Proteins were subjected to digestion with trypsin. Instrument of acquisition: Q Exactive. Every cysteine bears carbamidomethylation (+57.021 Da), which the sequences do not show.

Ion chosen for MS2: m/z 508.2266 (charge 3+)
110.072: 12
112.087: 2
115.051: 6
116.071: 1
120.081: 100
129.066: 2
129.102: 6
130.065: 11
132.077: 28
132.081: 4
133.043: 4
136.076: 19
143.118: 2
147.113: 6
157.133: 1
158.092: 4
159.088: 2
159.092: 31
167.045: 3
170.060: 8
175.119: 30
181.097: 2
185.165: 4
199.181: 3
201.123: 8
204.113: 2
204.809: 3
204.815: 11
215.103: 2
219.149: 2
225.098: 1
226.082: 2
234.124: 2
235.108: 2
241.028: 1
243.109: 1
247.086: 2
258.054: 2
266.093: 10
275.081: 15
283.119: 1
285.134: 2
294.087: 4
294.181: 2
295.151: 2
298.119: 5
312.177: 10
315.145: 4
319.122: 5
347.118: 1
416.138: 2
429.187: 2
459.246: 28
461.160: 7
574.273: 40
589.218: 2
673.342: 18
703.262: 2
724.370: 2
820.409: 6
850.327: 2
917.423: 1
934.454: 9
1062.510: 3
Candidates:
#1 NCWQNFVDFHR, 99%
PTMs: only the fixed ones
Formula: C68H91N21O18S
Error: +0.5 ppm
Intensity explained: 68%
Bond coverage: 9 of 10
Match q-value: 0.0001
Measured neutral mass: 1521.658 Da
Order not shown by the fragments: N1-C2
Marked peaks:
110.072: 12 = immonium H
112.087: 2 = immonium R-NH3
115.051: 6 = ?
116.071: 1 = ?
120.081: 100 = immonium F
129.066: 2 = ?
129.102: 6 = ?
130.065: 11 = ?
132.077: 28 = ?
132.081: 4 = ?
133.043: 4 = immonium C(cam)
136.076: 19 = ?
143.118: 2 = ?
147.113: 6 = ?
157.133: 1 = ?
158.092: 4 = y1-NH3
159.088: 2 = ?
159.092: 31 = immonium W
167.045: 3 = ?
170.060: 8 = ?
175.119: 30 = y1
181.097: 2 = ?
185.165: 4 = ?
199.181: 3 = ?
201.123: 8 = ?
204.113: 2 = ?
204.809: 3 = ?
204.815: 11 = ?
215.103: 2 = internal VD
219.149: 2 = ?
225.098: 1 = ?
226.082: 2 = ?
234.124: 2 = ?
235.108: 2 = ?
241.028: 1 = ?
243.109: 1 = internal QN
247.086: 2 = a2
258.054: 2 = b2-NH3
266.093: 10 = ?
275.081: 15 = b2
283.119: 1 = ?
285.134: 2 = internal FH
294.087: 4 = ?
294.181: 2 = ?
295.151: 2 = y2-NH3
298.119: 5 = ?
312.177: 10 = y2
315.145: 4 = internal WQ
319.122: 5 = internal CW-CO
347.118: 1 = internal CW
416.138: 2 = ?
429.187: 2 = internal WQN
459.246: 28 = y3
461.160: 7 = b3
574.273: 40 = y4
589.218: 2 = b4
673.342: 18 = y5
703.262: 2 = b5
724.370: 2 = ?
820.409: 6 = y6
850.327: 2 = b6
917.423: 1 = y7-NH3
934.454: 9 = y7
1062.510: 3 = y8